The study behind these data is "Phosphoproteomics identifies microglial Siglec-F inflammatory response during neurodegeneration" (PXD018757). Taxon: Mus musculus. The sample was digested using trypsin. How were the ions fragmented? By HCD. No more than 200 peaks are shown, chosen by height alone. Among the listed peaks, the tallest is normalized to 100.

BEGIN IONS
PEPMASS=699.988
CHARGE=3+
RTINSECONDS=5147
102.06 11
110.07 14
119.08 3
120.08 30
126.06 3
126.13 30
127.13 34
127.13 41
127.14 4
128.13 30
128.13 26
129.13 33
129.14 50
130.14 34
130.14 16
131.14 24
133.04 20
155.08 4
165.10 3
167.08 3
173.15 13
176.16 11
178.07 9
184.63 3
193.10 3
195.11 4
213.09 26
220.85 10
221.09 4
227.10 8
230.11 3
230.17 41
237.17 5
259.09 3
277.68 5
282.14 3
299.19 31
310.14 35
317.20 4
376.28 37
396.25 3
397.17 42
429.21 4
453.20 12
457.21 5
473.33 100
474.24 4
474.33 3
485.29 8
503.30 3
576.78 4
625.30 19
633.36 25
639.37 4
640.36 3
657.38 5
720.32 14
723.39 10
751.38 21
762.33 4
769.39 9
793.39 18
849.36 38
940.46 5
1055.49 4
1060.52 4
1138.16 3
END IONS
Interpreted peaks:
mz,ion
376.28,y1 +K(tmt)
473.33,y2 +P
237.17,y2²⁺
633.36,y3 +C(cam)
793.39,y4 +C(cam)
940.46,y5 +F
1055.49,y6 +D
576.78,y7²⁺ +P
625.30,y8²⁺ +P
397.17,b1 +(tmt)-S(ph)
720.32,b4 +PPE
849.36,b5 +E
396.25,b2-H3PO4
751.38,b5-H3PO4
1060.52,b8-H3PO4
195.11,int PP
213.09,int PD
227.10,int PE
259.09,int EE
310.14,int PPD
453.20,int PPEE
457.21,int PPDF
102.06,Imm-E
120.08,Imm-F
133.04,Imm-C(cam)
230.17,intact tag
126.13,reporter ion
127.13,reporter ion
127.13,reporter ion
127.14,reporter ion
128.13,reporter ion
128.13,reporter ion
129.13,reporter ion
129.14,reporter ion
130.14,reporter ion
130.14,reporter ion
131.14,reporter ion
474.33,y2 iso1
Leading candidate: (tmt)-S(ph)PPEEPPDFC(cam)C(cam)PK(tmt)
Est. probability: 0.99
Chemical formula: C83[13C]8H139N18[15N]2O30PS2
Bonds covered: 10 of 12
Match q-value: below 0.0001
Order not fixed by the main ion series: P2-E4